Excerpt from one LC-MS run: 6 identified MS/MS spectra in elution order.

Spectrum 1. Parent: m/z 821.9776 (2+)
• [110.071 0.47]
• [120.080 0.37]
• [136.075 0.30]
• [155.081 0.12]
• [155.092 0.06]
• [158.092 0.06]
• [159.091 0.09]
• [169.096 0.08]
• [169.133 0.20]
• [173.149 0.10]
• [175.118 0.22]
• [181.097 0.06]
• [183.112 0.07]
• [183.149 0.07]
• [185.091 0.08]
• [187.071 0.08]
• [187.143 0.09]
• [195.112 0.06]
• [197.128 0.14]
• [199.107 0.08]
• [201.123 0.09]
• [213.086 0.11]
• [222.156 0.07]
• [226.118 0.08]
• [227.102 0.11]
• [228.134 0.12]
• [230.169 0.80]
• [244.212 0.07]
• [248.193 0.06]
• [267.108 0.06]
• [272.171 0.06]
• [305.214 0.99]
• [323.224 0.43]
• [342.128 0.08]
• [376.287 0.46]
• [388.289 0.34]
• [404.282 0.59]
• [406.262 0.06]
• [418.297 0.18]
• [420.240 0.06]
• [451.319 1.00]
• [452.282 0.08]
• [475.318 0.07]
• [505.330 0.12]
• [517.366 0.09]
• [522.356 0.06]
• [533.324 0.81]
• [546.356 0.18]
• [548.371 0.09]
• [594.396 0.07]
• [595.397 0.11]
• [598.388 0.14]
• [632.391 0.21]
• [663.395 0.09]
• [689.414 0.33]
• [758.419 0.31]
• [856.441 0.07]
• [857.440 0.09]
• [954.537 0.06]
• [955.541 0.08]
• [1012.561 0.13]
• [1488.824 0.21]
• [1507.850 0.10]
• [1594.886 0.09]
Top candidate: (tmtpro)-VEVGPVC(cam)FK(tmtpro) (confidence 0.99)
Chemical formula: C63[13C]14H125N13[15N]4O19S
Matched intensity: 44%
Protein's organism: Mus musculus
Assigned peaks:
• [110.071 0.47] <?>
• [120.080 0.37] <imm F>
• [136.075 0.30] <?>
• [155.081 0.12] <?>
• [155.092 0.06] <?>
• [158.092 0.06] <?>
• [159.091 0.09] <?>
• [169.096 0.08] <?>
• [169.133 0.20] <?>
• [173.149 0.10] <?>
• [175.118 0.22] <?>
• [181.097 0.06] <?>
• [183.112 0.07] <?>
• [183.149 0.07] <?>
• [185.091 0.08] <?>
• [187.071 0.08] <?>
• [187.143 0.09] <?>
• [195.112 0.06] <?>
• [197.128 0.14] <?>
• [199.107 0.08] <?>
• [201.123 0.09] <?>
• [213.086 0.11] <?>
• [222.156 0.07] <?>
• [226.118 0.08] <?>
• [227.102 0.11] <?>
• [228.134 0.12] <?>
• [230.169 0.80] <?>
• [244.212 0.07] <?>
• [248.193 0.06] <?>
• [267.108 0.06] <?>
• [272.171 0.06] <?>
• [305.214 0.99] <tag ion>
• [323.224 0.43] <?>
• [342.128 0.08] <?>
• [376.287 0.46] <a1>
• [388.289 0.34] <?>
• [404.282 0.59] <b1>
• [406.262 0.06] <?>
• [418.297 0.18] <?>
• [420.240 0.06] <?>
• [451.319 1.00] <y1>
• [452.282 0.08] <?>
• [475.318 0.07] <?>
• [505.330 0.12] <a2>
• [517.366 0.09] <?>
• [522.356 0.06] <?>
• [533.324 0.81] <b2>
• [546.356 0.18] <?>
• [548.371 0.09] <?>
• [594.396 0.07] <?>
• [595.397 0.11] <?>
• [598.388 0.14] <y2>
• [632.391 0.21] <b3>
• [663.395 0.09] <?>
• [689.414 0.33] <b4>
• [758.419 0.31] <y3>
• [856.441 0.07] <?>
• [857.440 0.09] <?>
• [954.537 0.06] <y5>
• [955.541 0.08] <?>
• [1012.561 0.13] <?>
• [1488.824 0.21] <?>
• [1507.850 0.10] <?>
• [1594.886 0.09] <?>

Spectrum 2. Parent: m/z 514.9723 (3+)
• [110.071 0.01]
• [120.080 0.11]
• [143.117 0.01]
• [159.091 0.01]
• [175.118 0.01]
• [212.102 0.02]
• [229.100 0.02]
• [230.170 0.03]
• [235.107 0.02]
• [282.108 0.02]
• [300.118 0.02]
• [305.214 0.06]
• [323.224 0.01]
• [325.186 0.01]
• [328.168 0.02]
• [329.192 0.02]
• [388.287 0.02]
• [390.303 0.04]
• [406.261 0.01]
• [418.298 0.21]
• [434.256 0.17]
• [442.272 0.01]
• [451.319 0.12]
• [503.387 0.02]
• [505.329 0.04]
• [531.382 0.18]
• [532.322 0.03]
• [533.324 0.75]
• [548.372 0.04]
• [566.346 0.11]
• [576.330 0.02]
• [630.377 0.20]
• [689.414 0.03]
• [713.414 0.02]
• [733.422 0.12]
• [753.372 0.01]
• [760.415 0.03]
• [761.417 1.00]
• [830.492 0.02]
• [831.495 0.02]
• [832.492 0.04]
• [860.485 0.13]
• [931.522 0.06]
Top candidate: (tmtpro)-LLPSDFDK(tmtpro) (confidence 0.99)
Chemical formula: C59[13C]14H117N11[15N]4O20
Matched intensity: 24%
Protein's organism: Mus musculus
Assigned peaks:
• [110.071 0.01] <?>
• [120.080 0.11] <imm F>
• [143.117 0.01] <?>
• [159.091 0.01] <?>
• [175.118 0.01] <?>
• [212.102 0.02] <?>
• [229.100 0.02] <?>
• [230.170 0.03] <?>
• [235.107 0.02] <?>
• [282.108 0.02] <internal-PSD-H2O>
• [300.118 0.02] <internal-PSD>
• [305.214 0.06] <tag ion>
• [323.224 0.01] <?>
• [325.186 0.01] <?>
• [328.168 0.02] <?>
• [329.192 0.02] <?>
• [388.287 0.02] <?>
• [390.303 0.04] <a1>
• [406.261 0.01] <?>
• [418.298 0.21] <b1>
• [434.256 0.17] <?>
• [442.272 0.01] <?>
• [451.319 0.12] <y1>
• [503.387 0.02] <a2>
• [505.329 0.04] <?>
• [531.382 0.18] <b2>
• [532.322 0.03] <?>
• [533.324 0.75] <?>
• [548.372 0.04] <?>
• [566.346 0.11] <y2>
• [576.330 0.02] <?>
• [630.377 0.20] <?>
• [689.414 0.03] <?>
• [713.414 0.02] <y3>
• [733.422 0.12] <?>
• [753.372 0.01] <?>
• [760.415 0.03] <?>
• [761.417 1.00] <?>
• [830.492 0.02] <b5>
• [831.495 0.02] <?>
• [832.492 0.04] <?>
• [860.485 0.13] <?>
• [931.522 0.06] <?>

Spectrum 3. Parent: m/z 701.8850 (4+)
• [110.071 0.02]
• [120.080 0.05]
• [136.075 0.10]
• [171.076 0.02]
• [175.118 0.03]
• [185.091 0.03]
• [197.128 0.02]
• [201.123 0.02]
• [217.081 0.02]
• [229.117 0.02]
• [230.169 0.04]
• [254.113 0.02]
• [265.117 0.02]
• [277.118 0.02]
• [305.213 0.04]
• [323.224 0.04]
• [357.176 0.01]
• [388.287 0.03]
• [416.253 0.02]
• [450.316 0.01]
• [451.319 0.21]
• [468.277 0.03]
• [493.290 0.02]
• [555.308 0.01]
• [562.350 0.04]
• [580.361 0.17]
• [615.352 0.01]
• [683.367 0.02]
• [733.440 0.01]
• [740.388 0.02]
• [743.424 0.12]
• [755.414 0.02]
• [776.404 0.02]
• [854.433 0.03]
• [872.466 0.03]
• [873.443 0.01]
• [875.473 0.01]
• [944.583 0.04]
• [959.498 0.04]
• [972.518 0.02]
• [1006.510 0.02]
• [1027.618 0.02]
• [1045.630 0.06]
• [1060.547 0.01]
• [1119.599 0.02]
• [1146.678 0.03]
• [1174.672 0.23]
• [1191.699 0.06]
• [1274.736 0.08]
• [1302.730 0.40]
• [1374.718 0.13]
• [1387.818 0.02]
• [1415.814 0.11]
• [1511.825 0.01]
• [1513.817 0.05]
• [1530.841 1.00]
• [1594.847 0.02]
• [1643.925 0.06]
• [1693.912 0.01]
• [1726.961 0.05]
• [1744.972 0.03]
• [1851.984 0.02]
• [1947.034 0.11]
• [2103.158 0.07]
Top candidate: (tmtpro)-RIQEITEQLDITTSEYEK(tmtpro) (confidence 0.99)
Chemical formula: C110[13C]14H204N26[15N]4O42
Matched intensity: 74%
Protein's organism: Mus musculus
Assigned peaks:
• [110.071 0.02] <?>
• [120.080 0.05] <?>
• [136.075 0.10] <imm Y>
• [171.076 0.02] <?>
• [175.118 0.03] <?>
• [185.091 0.03] <?>
• [197.128 0.02] <?>
• [201.123 0.02] <internal-LD-CO>
• [217.081 0.02] <internal-SE>
• [229.117 0.02] <internal-LD>
• [230.169 0.04] <?>
• [254.113 0.02] <?>
• [265.117 0.02] <?>
• [277.118 0.02] <?>
• [305.213 0.04] <tag ion>
• [323.224 0.04] <?>
• [357.176 0.01] <internal-QLD>
• [388.287 0.03] <?>
• [416.253 0.02] <b4²⁺>
• [450.316 0.01] <?>
• [451.319 0.21] <y1>
• [468.277 0.03] <?>
• [493.290 0.02] <?>
• [555.308 0.01] <?>
• [562.350 0.04] <y2-H2O>
• [580.361 0.17] <y2>
• [615.352 0.01] <?>
• [683.367 0.02] <?>
• [733.440 0.01] <?>
• [740.388 0.02] <?>
• [743.424 0.12] <y3>
• [755.414 0.02] <?>
• [776.404 0.02] <?>
• [854.433 0.03] <?>
• [872.466 0.03] <y4>
• [873.443 0.01] <?>
• [875.473 0.01] <?>
• [944.583 0.04] <b5>
• [959.498 0.04] <y5>
• [972.518 0.02] <?>
• [1006.510 0.02] <?>
• [1027.618 0.02] <b6-H2O>
• [1045.630 0.06] <b6>
• [1060.547 0.01] <y6>
• [1119.599 0.02] <?>
• [1146.678 0.03] <a7>
• [1174.672 0.23] <b7>
• [1191.699 0.06] <?>
• [1274.736 0.08] <a8>
• [1302.730 0.40] <b8>
• [1374.718 0.13] <?>
• [1387.818 0.02] <a9>
• [1415.814 0.11] <b9>
• [1511.825 0.01] <?>
• [1513.817 0.05] <b10-NH3>
• [1530.841 1.00] <b10>
• [1594.847 0.02] <?>
• [1643.925 0.06] <b11>
• [1693.912 0.01] <?>
• [1726.961 0.05] <b12-H2O>
• [1744.972 0.03] <b12>
• [1851.984 0.02] <?>
• [1947.034 0.11] <?>
• [2103.158 0.07] <?>

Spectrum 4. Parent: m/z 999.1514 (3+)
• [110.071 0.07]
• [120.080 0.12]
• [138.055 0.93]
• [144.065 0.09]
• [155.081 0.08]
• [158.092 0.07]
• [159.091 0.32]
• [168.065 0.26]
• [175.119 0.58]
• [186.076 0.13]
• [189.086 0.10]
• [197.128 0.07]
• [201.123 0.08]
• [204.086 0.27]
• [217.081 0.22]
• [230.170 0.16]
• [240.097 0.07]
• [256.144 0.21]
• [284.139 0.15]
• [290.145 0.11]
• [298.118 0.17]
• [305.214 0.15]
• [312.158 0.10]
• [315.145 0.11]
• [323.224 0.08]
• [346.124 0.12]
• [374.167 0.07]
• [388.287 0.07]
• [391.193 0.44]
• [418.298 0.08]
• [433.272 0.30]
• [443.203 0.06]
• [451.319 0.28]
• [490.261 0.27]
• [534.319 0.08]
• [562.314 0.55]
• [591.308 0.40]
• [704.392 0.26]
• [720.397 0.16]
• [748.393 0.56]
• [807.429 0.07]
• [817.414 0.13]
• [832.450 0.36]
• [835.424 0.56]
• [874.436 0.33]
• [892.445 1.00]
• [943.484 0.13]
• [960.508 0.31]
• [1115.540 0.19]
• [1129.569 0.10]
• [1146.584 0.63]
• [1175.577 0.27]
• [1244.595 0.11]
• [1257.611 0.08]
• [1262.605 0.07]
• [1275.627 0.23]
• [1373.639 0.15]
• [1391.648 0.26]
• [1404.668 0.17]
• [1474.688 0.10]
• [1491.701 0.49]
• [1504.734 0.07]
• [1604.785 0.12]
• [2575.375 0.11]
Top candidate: (tmtpro)-QEWSGPWSEISEEWQQLTVTDR (confidence 0.99)
Chemical formula: C127[13C]7H196N32[15N]2O44
Matched intensity: 78%
Protein's organism: Mus musculus
Assigned peaks:
• [110.071 0.07] <?>
• [120.080 0.12] <?>
• [138.055 0.93] <?>
• [144.065 0.09] <?>
• [155.081 0.08] <internal-GP>
• [158.092 0.07] <y1-NH3>
• [159.091 0.32] <imm W>
• [168.065 0.26] <?>
• [175.119 0.58] <y1>
• [186.076 0.13] <?>
• [189.086 0.10] <internal-SE-CO>
• [197.128 0.07] <?>
• [201.123 0.08] <internal-IS>
• [204.086 0.27] <?>
• [217.081 0.22] <internal-SE>
• [230.170 0.16] <?>
• [240.097 0.07] <?>
• [256.144 0.21] <internal-PW-CO>
• [284.139 0.15] <internal-PW>
• [290.145 0.11] <y2>
• [298.118 0.17] <?>
• [305.214 0.15] <tag ion>
• [312.158 0.10] <?>
• [315.145 0.11] <internal-WQ>
• [323.224 0.08] <?>
• [346.124 0.12] <internal-SEE>
• [374.167 0.07] <y3-NH3>
• [388.287 0.07] <?>
• [391.193 0.44] <y3>
• [418.298 0.08] <?>
• [433.272 0.30] <b1>
• [443.203 0.06] <internal-WQQ>
• [451.319 0.28] <?>
• [490.261 0.27] <y4>
• [534.319 0.08] <a2>
• [562.314 0.55] <b2>
• [591.308 0.40] <y5>
• [704.392 0.26] <y6>
• [720.397 0.16] <a3>
• [748.393 0.56] <b3>
• [807.429 0.07] <a4>
• [817.414 0.13] <b4-H2O>
• [832.450 0.36] <y7>
• [835.424 0.56] <b4>
• [874.436 0.33] <b5-H2O>
• [892.445 1.00] <b5>
• [943.484 0.13] <y8-NH3>
• [960.508 0.31] <y8>
• [1115.540 0.19] <?>
• [1129.569 0.10] <y9-NH3>
• [1146.584 0.63] <y9>
• [1175.577 0.27] <b7>
• [1244.595 0.11] <b8-H2O>
• [1257.611 0.08] <y10-H2O>
• [1262.605 0.07] <b8>
• [1275.627 0.23] <y10>
• [1373.639 0.15] <b9-H2O>
• [1391.648 0.26] <b9>
• [1404.668 0.17] <y11>
• [1474.688 0.10] <y12-NH3>
• [1491.701 0.49] <y12>
• [1504.734 0.07] <b10>
• [1604.785 0.12] <y13>
• [2575.375 0.11] <?>

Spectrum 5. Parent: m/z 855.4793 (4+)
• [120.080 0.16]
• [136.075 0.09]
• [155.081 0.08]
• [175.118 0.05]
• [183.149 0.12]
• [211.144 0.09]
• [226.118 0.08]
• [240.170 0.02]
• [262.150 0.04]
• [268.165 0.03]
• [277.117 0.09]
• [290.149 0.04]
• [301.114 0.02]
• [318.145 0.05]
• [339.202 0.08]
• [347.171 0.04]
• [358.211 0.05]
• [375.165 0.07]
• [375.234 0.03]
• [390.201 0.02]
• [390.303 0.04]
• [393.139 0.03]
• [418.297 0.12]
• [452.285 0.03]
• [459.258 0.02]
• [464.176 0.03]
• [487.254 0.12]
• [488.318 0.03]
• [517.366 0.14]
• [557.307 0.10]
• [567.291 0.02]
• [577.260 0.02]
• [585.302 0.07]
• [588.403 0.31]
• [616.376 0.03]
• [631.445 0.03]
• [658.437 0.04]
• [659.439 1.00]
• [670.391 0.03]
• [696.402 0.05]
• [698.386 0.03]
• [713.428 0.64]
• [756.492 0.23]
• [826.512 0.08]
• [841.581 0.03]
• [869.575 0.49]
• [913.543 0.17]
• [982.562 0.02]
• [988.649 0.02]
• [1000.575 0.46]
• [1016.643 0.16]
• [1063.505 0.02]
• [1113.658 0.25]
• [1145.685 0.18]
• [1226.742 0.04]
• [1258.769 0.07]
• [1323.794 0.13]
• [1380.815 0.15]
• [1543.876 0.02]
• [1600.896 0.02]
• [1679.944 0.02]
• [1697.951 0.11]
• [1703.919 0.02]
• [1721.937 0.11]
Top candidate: (tmtpro)-LVAAPLFELYDNAPGYGPIISSLPQLLSR (confidence 0.99)
Chemical formula: C154[13C]7H253N35[15N]2O44
Matched intensity: 94%
Protein's organism: Mus musculus
Assigned peaks:
• [120.080 0.16] <imm F>
• [136.075 0.09] <imm Y>
• [155.081 0.08] <internal-PG>
• [175.118 0.05] <y1>
• [183.149 0.12] <internal-PL-CO>
• [211.144 0.09] <internal-PL>
• [226.118 0.08] <internal-PQ>
• [240.170 0.02] <?>
• [262.150 0.04] <y2>
• [268.165 0.03] <internal-GPI>
• [277.117 0.09] <internal-FE>
• [290.149 0.04] <?>
• [301.114 0.02] <internal-DNA>
• [318.145 0.05] <internal-PGY>
• [339.202 0.08] <internal-LPQ>
• [347.171 0.04] <?>
• [358.211 0.05] <y3-NH3>
• [375.165 0.07] <internal-PGYG>
• [375.234 0.03] <y3>
• [390.201 0.02] <internal-LFE>
• [390.303 0.04] <a1>
• [393.139 0.03] <internal-YDN>
• [418.297 0.12] <b1>
• [452.285 0.03] <internal-LPQL>
• [459.258 0.02] <?>
• [464.176 0.03] <internal-YDNA>
• [487.254 0.12] <internal-PLFE>
• [488.318 0.03] <y4>
• [517.366 0.14] <b2>
• [557.307 0.10] <?>
• [567.291 0.02] <?>
• [577.260 0.02] <?>
• [585.302 0.07] <internal-PGYGPI>
• [588.403 0.31] <b3>
• [616.376 0.03] <y5>
• [631.445 0.03] <a4>
• [658.437 0.04] <?>
• [659.439 1.00] <b4>
• [670.391 0.03] <?>
• [696.402 0.05] <y6-NH3>
• [698.386 0.03] <?>
• [713.428 0.64] <y6>
• [756.492 0.23] <b5>
• [826.512 0.08] <y7>
• [841.581 0.03] <a6>
• [869.575 0.49] <b6>
• [913.543 0.17] <y8>
• [982.562 0.02] <y9-H2O>
• [988.649 0.02] <a7>
• [1000.575 0.46] <y9>
• [1016.643 0.16] <b7>
• [1063.505 0.02] <?>
• [1113.658 0.25] <y10>
• [1145.685 0.18] <b8>
• [1226.742 0.04] <y11>
• [1258.769 0.07] <b9>
• [1323.794 0.13] <y12>
• [1380.815 0.15] <y13>
• [1543.876 0.02] <y14>
• [1600.896 0.02] <y15>
• [1679.944 0.02] <y16-H2O>
• [1697.951 0.11] <y16>
• [1703.919 0.02] <b13-H2O>
• [1721.937 0.11] <b13>

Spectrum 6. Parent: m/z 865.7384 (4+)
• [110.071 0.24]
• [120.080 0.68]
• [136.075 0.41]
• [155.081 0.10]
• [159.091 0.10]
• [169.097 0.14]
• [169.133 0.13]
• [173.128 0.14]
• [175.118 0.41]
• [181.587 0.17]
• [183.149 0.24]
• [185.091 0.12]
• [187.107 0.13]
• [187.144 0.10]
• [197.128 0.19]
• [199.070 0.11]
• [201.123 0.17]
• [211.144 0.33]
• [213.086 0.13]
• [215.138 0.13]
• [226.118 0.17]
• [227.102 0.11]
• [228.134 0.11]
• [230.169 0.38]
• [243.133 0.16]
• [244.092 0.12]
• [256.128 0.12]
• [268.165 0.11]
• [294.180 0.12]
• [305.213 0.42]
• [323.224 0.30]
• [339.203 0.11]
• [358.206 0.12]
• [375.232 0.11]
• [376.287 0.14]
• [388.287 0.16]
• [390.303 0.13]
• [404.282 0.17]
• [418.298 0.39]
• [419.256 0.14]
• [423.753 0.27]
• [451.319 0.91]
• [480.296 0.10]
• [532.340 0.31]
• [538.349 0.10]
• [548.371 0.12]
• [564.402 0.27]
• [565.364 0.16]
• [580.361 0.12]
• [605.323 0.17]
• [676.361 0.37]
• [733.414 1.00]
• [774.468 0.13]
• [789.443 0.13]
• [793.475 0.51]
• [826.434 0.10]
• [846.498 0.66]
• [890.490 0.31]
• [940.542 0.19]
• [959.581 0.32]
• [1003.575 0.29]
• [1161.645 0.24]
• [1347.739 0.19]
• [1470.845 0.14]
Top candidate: (tmtpro)-GGISNILEEM(ox)VVQPLLVSVSALTLATETVR (confidence 0.90)
Chemical formula: C146[13C]7H264N36[15N]2O49S
Matched intensity: 37%
Protein's organism: Mus musculus
Assigned peaks:
• [110.071 0.24] <?>
• [120.080 0.68] <?>
• [136.075 0.41] <?>
• [155.081 0.10] <?>
• [159.091 0.10] <?>
• [169.097 0.14] <?>
• [169.133 0.13] <?>
• [173.128 0.14] <?>
• [175.118 0.41] <y1>
• [181.587 0.17] <?>
• [183.149 0.24] <?>
• [185.091 0.12] <?>
• [187.107 0.13] <?>
• [187.144 0.10] <?>
• [197.128 0.19] <?>
• [199.070 0.11] <?>
• [201.123 0.17] <?>
• [211.144 0.33] <?>
• [213.086 0.13] <?>
• [215.138 0.13] <?>
• [226.118 0.17] <?>
• [227.102 0.11] <?>
• [228.134 0.11] <?>
• [230.169 0.38] <?>
• [243.133 0.16] <?>
• [244.092 0.12] <?>
• [256.128 0.12] <?>
• [268.165 0.11] <?>
• [294.180 0.12] <?>
• [305.213 0.42] <tag ion>
• [323.224 0.30] <?>
• [339.203 0.11] <internal-QPL>
• [358.206 0.12] <y3-NH3>
• [375.232 0.11] <y3>
• [376.287 0.14] <?>
• [388.287 0.16] <?>
• [390.303 0.13] <?>
• [404.282 0.17] <?>
• [418.298 0.39] <?>
• [419.256 0.14] <b2>
• [423.753 0.27] <?>
• [451.319 0.91] <?>
• [480.296 0.10] <?>
• [532.340 0.31] <b3>
• [538.349 0.10] <?>
• [548.371 0.12] <?>
• [564.402 0.27] <?>
• [565.364 0.16] <?>
• [580.361 0.12] <?>
• [605.323 0.17] <y5>
• [676.361 0.37] <y6>
• [733.414 1.00] <b5>
• [774.468 0.13] <?>
• [789.443 0.13] <y7>
• [793.475 0.51] <?>
• [826.434 0.10] <?>
• [846.498 0.66] <b6>
• [890.490 0.31] <y8>
• [940.542 0.19] <y18-H2O²⁺>
• [959.581 0.32] <b7>
• [1003.575 0.29] <y9>
• [1161.645 0.24] <y11>
• [1347.739 0.19] <y13>
• [1470.845 0.14] <?>

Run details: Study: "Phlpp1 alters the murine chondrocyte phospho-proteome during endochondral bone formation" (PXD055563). Organism of origin: Mus musculus. Experimental condition: material: chondrocytes; extract: total protein (unenriched); fraction: 11. The digest was prepared with trypsin. Instrument of acquisition: Orbitrap Fusion Lumos.